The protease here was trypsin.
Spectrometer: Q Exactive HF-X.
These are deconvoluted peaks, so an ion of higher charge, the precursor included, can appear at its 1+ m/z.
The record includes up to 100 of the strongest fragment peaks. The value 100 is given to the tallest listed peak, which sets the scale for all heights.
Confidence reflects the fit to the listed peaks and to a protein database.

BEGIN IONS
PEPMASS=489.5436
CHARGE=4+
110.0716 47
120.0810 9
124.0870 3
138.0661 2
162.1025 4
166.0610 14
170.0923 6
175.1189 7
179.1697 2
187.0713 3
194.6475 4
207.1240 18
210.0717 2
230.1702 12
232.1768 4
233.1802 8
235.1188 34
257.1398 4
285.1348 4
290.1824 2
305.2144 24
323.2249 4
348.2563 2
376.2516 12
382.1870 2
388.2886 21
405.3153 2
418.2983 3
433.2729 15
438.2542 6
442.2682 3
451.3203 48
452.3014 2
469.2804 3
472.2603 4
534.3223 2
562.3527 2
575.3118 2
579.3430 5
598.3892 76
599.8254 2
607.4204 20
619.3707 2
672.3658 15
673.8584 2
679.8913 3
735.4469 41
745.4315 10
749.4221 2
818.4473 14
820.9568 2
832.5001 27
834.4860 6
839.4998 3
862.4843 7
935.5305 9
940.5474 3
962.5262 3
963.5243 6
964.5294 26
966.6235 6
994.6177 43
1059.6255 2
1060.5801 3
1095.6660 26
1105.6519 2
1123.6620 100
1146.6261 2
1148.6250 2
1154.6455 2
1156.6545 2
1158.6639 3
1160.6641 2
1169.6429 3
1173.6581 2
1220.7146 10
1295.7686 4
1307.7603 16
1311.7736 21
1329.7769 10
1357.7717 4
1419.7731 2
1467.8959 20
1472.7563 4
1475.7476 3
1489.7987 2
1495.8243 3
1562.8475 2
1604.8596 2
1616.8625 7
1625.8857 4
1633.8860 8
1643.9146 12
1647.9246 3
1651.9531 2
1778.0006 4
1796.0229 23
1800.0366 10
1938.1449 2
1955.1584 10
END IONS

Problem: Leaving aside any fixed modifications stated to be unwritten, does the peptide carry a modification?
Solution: Yes: a TMTpro tag on the N-terminus, a TMTpro tag on K4 and a TMTpro tag on K9.

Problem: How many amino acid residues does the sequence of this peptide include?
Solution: 9 amino acid residues.

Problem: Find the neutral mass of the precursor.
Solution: The neutral mass is 1954.145 Da, from (m/z − 1.00728) × 4.

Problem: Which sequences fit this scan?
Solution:
#1 [TMTpro]-AGEK[TMTpro]EPHFK[TMTpro], 99%

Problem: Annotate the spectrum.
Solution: {"immonium H": 110.0716, "immonium F": 120.0810, "int(GE)": 187.0713, "int(PH-28)": 207.1240, "int(PH)": 235.1188, "int(HF-28)": 257.1398, "int(HF)": 285.1348, "whole tag": 305.2144, "a1": 348.2563, "b1": 376.2516, "int(PHF)": 382.1870, "b2": 433.2729, "y1": 451.3203, "a3": 534.3223, "int(EK[TMTpro])": 562.3527, "y2": 598.3892, "int(GEK[TMTpro])": 619.3707, "y3": 735.4469, "y4": 832.5001, "a4": 966.6235, "b4": 994.6177, "a5": 1095.6660, "b5-18": 1105.6519, "b5": 1123.6620, "b6": 1220.7146, "a7": 1329.7769, "b7": 1357.7717, "precursor": 1955.1584}

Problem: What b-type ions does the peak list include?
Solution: b1, b2, b4, b5, b6 and b7.

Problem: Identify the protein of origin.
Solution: Protein FAM162A (FAM162A, A0A9F2WJ09), residues 43 to 51.

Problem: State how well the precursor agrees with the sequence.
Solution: Theory gives m/z 489.5437; the error is then -0.2 ppm.

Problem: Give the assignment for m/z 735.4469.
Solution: The ion y3 gives the peak at m/z 735.4469; it corresponds to the last 3 residues (HFK), charge 1+.